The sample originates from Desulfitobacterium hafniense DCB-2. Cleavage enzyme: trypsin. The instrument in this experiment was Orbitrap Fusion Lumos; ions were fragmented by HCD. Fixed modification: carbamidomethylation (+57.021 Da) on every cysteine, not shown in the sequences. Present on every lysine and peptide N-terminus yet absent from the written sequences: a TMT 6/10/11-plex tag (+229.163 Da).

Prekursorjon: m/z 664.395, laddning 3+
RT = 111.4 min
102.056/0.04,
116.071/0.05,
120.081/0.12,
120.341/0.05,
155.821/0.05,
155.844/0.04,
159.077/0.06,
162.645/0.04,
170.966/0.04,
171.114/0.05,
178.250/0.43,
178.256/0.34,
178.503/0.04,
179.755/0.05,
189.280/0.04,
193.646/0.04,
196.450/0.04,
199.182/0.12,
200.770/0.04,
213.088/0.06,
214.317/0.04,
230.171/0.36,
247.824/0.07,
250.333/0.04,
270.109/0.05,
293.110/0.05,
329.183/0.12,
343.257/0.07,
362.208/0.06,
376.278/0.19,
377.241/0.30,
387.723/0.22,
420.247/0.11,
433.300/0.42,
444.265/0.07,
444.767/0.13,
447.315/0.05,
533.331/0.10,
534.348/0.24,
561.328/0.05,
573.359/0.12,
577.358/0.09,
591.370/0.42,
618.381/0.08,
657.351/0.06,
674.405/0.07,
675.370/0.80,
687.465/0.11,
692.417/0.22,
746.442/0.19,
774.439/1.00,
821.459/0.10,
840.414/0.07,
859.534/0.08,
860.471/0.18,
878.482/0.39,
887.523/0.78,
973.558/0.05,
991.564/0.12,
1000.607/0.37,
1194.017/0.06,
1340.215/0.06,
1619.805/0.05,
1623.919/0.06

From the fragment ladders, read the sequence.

The precursor appears at m/z 664.395 with charge 3+; its neutral mass is 1990.163 Da.

y ions, from the C-terminus, starting at water plus a proton (19.018):
y1 376.278: +357.260 = K(+229.16)
y2 433.300: +57.022 = G
y3 534.348: +101.048 = T
y4 591.370: +57.022 = G
y5 692.417: +101.047 = T
y6 821.459: +129.042 = E
y7 878.482: +57.023 = G
y8 991.564: +113.082 = L/I
From the last y ion to the intact peptide (MH+): 999.61 = a stretch that the mass alone does not identify

We read the b series from the N-terminus, starting from a proton (1.007):
b1 377.241: +376.234 = F with the terminal +229.16
b3 561.328: +184.087 = maybe P + S; order not shown
b4 675.370: +114.042 = N
b5 774.439: +99.069 = V
b6 887.523: +113.084 = L/I
b7 1000.607: +113.084 = L/I

Together the steps give F[184.087 Da]NVLLLGETGTGK, with each open stretch written as its mass. L stands for leucine or isoleucine, which have the same mass.

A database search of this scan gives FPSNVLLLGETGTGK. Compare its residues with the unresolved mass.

PS weighs 184.085, for the gap of 184.087.
The peptide's calculated mass is 1990.150 Da.

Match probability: 99%
Annotation: 774.439: b5, 675.370: b4, 887.523: b6, 591.370: y4, 433.300: y2, 878.482: y7, 1000.607: b7, 230.171: intact tag, 377.241: b1, 534.348: y3, 692.417: y5, 746.442: a5, 376.278: y1, 860.471: y7-H2O, 573.359: y4-H2O, 120.081: imm F, 991.564: y8, 533.331: a3, 821.459: y6, 859.534: a6, 674.405: y5-H2O, 159.077: internal-TG, 973.558: y8-H2O, 171.114: internal-LG, 561.328: b3, 102.056: imm E